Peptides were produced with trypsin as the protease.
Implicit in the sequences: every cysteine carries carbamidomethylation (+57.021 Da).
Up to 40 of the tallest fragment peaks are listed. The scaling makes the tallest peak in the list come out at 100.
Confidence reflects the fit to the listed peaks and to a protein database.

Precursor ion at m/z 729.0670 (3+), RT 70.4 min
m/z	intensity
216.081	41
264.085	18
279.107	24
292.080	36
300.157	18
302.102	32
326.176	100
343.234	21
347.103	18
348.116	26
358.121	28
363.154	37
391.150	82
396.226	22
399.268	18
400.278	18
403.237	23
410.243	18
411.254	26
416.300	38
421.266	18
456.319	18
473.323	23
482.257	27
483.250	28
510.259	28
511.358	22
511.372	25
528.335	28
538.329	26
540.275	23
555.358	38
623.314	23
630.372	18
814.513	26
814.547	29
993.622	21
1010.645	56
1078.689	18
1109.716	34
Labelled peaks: y3 = 416.300; y4 = 473.323; y7 = 814.513; y9 = 1010.645; y10 = 1109.716; y10++ = 555.358; b2 = 292.080; b3 = 391.150; y3-NH3 = 399.268; y9-NH3 = 993.622; a2 = 264.085; a3 = 363.154; int IGE = 300.157; int GED = 302.102; int PVE = 326.176; int PVEIV = 538.329
Matches:
- CMVIGEDLGTVPVEIVGKLR	90%
Modifications: only the fixed ones
Theoretical neutral mass: 2184.1646 Da
Mass error: +6.6 ppm
Explained intensity: 51%
Backbone bonds with an ion: 7 of 19
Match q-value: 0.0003
Order not shown by the fragments: C1-M2, I4-T10, P12-V13, E14-V16, K18-R20